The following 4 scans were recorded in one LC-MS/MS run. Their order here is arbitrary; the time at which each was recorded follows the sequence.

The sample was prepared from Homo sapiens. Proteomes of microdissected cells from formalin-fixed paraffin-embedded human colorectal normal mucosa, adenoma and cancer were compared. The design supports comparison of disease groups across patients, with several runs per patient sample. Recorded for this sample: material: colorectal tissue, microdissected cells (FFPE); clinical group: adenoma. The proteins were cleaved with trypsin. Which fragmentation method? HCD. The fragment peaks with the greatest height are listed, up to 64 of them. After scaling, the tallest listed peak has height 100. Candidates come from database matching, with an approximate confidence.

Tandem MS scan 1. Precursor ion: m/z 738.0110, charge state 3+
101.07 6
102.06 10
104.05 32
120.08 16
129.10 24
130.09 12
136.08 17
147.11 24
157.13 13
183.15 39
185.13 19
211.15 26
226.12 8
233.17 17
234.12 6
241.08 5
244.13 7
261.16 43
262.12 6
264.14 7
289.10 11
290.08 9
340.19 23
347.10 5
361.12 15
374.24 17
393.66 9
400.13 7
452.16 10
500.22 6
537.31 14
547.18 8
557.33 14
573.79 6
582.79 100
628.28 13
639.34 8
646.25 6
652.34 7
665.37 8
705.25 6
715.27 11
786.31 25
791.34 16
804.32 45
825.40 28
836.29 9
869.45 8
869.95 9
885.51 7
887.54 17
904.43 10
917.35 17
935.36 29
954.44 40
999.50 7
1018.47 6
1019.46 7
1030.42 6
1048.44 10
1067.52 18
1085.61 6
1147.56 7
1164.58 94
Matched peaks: y1 +K 147.11, y2 +N 261.16, y3 +L 374.24, y4 +Y 537.31, y5 +Q 665.37, y6 +C[Carbamidomethyl] 825.40, y7 +E 954.44, y8 +L 1067.52, y9 +P 1164.58, y9++ 582.79, y10++ +L 639.34, b6 646.25, b8 +SA 804.32, b9 +M 935.36, b10 +L 1048.44, y1-NH3 130.09, y2-NH3 244.13, y9-NH3 1147.56, y9-H2O++ 573.79, y17-H2O++ 1019.46, b7-H2O 715.27, b8-H2O 786.31, b9-H2O 917.35, a2 129.10, int LP-CO 183.15, int LP 211.15, int C[Carbamidomethyl]Q 289.10, int EC[Carbamidomethyl] 290.08, int PLE 340.19, int GEC[Carbamidomethyl] 347.10, int C[Carbamidomethyl]EA 361.12, int C[Carbamidomethyl]QY 452.16, int PLEC[Carbamidomethyl] 500.22, int PLEC[Carbamidomethyl]Q 628.28, int PLEC[Carbamidomethyl]QY 791.34, imm Q 101.07, imm E 102.06, imm M 104.05, imm Y 136.08
Plausible peptides:
#1 VGEC[Carbamidomethyl]EASAMLPLEC[Carbamidomethyl]QYLNK | confident, 99%
tR = 162.5 min

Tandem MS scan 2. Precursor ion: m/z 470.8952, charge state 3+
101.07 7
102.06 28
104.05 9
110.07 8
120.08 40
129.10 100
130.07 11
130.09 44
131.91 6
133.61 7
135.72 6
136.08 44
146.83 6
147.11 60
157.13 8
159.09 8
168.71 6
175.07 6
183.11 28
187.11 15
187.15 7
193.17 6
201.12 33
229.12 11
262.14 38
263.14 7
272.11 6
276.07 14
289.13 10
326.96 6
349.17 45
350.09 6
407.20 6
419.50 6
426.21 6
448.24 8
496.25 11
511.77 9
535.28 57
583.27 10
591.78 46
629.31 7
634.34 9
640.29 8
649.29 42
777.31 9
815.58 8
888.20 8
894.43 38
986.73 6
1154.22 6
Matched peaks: y1 +K 147.11, y2 +D 262.14, y3 +S 349.17, y4 +V 448.24, y5 +S 535.28, y6 +V 634.34, y8 +ME 894.43, y9++ +K 511.77, y10++ +C[Carbamidomethyl] 591.78, y11++ +D 649.29, b2 +LD 229.12, y1-H2O 129.10, y1-NH3 130.09, y10-NH3++ 583.27, y11-H2O++ 640.29, a2 201.12, int VS 187.11, int DC[Carbamidomethyl] 276.07, int C[Carbamidomethyl]K 289.13, imm E 102.06, imm M 104.05
Plausible peptides:
#1 LDC[Carbamidomethyl]KMEVSVSDK | confident, 99%
tR = 75.2 min

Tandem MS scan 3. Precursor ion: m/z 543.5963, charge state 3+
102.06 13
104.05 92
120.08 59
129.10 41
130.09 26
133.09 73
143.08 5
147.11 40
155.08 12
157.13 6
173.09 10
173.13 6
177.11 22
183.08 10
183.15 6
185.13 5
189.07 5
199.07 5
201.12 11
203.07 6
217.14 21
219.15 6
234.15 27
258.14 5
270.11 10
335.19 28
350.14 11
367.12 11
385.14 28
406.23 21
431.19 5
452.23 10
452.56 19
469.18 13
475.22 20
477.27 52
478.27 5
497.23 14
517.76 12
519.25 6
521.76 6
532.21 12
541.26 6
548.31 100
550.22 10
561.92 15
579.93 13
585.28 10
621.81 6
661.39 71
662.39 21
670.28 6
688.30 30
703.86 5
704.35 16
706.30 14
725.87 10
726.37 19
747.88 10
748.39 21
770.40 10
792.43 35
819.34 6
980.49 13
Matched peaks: y1 +K 147.11, y2 +S 234.15, y3 +T 335.19, y4 +A 406.23, y5 +A 477.27, y6 +A 548.31, y7 +L 661.39, y8 +M 792.43, y10 +GM 980.49, b5 550.22, b7 +VG 706.30, y1-H2O 129.10, y1-NH3 130.09, b2-H2O 183.08, b3-H2O 270.11, b4-H2O 385.14, b5-H2O 532.21, b7-H2O 688.30, b8-H2O 819.34, a1 102.06, a2 173.09, int AA 143.08, int LA-CO 157.13, int LA 185.13, int GM 189.07, int SD 203.07, int SDF 350.14, imm M 104.05, imm F 120.08
Plausible peptides:
#1 EASDFVGMMLAAATSK | confident, 99%
tR = 209.9 min

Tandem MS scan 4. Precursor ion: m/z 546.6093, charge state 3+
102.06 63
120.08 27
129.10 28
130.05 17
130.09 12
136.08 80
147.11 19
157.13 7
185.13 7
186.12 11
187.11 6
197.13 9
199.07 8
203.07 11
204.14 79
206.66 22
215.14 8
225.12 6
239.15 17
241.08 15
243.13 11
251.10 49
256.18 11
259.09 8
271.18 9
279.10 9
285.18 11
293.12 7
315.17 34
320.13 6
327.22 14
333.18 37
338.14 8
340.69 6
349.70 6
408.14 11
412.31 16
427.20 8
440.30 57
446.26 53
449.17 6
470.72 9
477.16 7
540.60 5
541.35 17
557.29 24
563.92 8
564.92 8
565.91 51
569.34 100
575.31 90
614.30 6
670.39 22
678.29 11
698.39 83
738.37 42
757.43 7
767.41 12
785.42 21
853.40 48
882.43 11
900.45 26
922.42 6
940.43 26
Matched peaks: y1 +K 147.11, y2 +G 204.14, y3 +E 333.18, y4 +L 446.26, y5 +E 575.31, y6 +Y 738.37, y7 +N[Deamidated] 853.40, y7++ 427.20, y8 +S 940.43, y8++ 470.72, b2 +VR 256.18, b3 +A 327.22, b4 +L 440.30, b5 +E 569.34, b5++ 285.18, b6 +E 698.39, b6++ 349.70, b7 +S 785.42, b8 +N[Deamidated] 900.45, y1-H2O 129.10, y1-NH3 130.09, y2-H2O 186.12, y2-NH3 187.11, y3-H2O 315.17, y5-H2O 557.29, y8-H2O 922.42, b2-NH3 239.15, b6-H2O++ 340.69, b7-H2O 767.41, b8-H2O 882.43, a4 412.31, a5 541.35, a6 670.39, a7 757.43, p-H2O+++ 540.60, int AL-CO 157.13, int AL 185.13, int SN[Deamidated] 203.07, int LE-CO 215.14, int LE-H2O 225.12, int EE-H2O 241.08, int LE 243.13, int N[Deamidated]Y-CO 251.10, int EE 259.09, int N[Deamidated]Y 279.10, int YE 293.12, int N[Deamidated]YE 408.14, imm E 102.06, imm Y 136.08
Plausible peptides:
#1 VRALEESN[Deamidated]YELEGK | confident, 99%
tR = 86.3 min